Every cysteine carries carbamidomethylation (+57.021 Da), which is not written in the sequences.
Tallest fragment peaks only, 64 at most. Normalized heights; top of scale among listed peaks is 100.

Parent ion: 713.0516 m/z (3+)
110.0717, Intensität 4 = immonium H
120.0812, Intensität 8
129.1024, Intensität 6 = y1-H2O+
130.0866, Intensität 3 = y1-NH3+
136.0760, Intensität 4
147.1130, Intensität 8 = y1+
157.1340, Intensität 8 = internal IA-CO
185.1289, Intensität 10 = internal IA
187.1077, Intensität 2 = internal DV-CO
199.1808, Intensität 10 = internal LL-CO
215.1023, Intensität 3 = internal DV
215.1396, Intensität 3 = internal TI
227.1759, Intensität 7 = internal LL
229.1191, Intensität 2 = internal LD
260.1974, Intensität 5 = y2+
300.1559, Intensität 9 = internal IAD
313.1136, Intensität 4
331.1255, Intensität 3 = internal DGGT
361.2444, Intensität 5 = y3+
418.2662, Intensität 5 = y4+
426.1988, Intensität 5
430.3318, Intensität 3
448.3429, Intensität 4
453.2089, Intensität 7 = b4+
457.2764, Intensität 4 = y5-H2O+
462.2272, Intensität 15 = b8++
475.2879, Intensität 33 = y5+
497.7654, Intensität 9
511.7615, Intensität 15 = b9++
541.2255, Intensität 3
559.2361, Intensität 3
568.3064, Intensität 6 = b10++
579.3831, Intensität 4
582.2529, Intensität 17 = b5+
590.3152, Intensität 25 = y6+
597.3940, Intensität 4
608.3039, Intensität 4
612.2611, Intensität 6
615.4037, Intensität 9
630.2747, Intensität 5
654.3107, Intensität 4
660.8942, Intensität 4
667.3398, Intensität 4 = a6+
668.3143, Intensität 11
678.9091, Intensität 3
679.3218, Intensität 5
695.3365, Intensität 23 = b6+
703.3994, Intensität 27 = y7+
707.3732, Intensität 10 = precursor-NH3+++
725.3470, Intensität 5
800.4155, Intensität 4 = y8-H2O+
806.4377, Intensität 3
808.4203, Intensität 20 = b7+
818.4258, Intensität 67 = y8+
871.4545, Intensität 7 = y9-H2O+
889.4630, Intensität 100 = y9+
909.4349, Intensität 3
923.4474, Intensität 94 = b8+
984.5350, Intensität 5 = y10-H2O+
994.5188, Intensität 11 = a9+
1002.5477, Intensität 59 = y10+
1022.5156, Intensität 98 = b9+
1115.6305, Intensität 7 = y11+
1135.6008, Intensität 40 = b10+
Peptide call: TDVHELLDVIIADLDGGTIK
Estimated confidence: secure
Mass error: +0.7 ppm; Explained intensity: 87%; Cleavages seen: 16 of 19; Source protein: Myotubularin-related protein 13 (SBF2, Q86WG5); Position in protein: 282-301; Species: Homo sapiens; Precursor neutral mass: 2136.133 Da

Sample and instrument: organism=Homo sapiens. The proteins were cleaved with trypsin. Spectra were acquired by HCD fragmentation.